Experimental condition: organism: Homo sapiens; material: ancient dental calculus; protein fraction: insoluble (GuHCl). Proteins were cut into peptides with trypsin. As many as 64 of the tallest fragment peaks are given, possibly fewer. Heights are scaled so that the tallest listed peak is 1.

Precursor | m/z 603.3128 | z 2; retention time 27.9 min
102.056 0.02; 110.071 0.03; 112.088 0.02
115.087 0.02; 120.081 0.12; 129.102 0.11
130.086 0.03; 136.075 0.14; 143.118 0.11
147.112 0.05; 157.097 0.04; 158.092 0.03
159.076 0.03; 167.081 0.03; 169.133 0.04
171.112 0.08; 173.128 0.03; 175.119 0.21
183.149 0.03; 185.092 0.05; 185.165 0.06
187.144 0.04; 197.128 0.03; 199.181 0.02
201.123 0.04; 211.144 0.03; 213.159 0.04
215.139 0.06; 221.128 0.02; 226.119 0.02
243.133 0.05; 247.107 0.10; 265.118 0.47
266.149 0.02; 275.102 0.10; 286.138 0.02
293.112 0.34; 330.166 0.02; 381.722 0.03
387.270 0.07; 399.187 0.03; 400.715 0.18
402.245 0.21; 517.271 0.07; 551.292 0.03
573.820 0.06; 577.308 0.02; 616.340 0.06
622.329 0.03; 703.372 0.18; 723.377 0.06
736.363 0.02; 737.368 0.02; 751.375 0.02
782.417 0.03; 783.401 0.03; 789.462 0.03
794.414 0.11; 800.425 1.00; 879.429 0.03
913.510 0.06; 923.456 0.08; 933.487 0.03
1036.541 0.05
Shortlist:
1. EYIPSVDAGVR (high)
Formula: C53H84N14O18 | Theoretical neutral mass: 1204.6088 Da | Error: +1.9 ppm | Matched intensity: 66% | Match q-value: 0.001 | Order not fixed by the main ion series: E1-Y2, A8-V10
Ion assignments:
y1 175.119
y4 402.245
y5 517.271
y6 616.340
y7 703.372
y8 800.425
y8^2+ 400.715
y9 913.510
b2 293.112
y1-NH3 158.092
y8-H2O 782.417
y8-NH3 783.401
b2-H2O 275.102
a1 102.056
a2 265.118
int. GV-CO 129.102
int. GV 157.097
int. PS-H2O 167.081
int. IP-CO 183.149
int. PS 185.092
int. IP 211.144
int. VDA 286.138
int. PSVD 399.187
Imm-R-NH3 112.088
Imm-Y 136.075